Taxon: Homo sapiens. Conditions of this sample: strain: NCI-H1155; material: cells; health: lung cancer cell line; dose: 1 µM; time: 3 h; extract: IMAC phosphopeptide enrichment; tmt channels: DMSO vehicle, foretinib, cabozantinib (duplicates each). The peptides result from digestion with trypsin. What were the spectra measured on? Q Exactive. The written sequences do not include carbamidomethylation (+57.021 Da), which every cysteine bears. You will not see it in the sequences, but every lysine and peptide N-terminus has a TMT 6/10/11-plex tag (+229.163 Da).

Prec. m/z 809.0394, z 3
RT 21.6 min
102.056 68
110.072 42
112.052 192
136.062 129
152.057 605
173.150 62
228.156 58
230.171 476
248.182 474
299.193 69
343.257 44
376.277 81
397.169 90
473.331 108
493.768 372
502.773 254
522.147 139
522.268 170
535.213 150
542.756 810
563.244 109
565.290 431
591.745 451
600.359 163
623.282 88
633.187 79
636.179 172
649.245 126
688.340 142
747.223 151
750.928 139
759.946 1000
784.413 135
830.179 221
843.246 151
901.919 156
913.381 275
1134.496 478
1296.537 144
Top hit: LQEEREDEEASQEEMSTR
Confidence in the match: toss-up, 60%
Next best: other (toss-up, 40%)
Observed mass: 2424.096 Da
Peaks accounted for:
102.056 → E immonium
230.171 → intact tag
343.257 → b1
565.290 → b7 2+
600.359 → b3
623.282 → y5
901.919 → b13 2+
913.381 → y15 2+
1296.537 → y11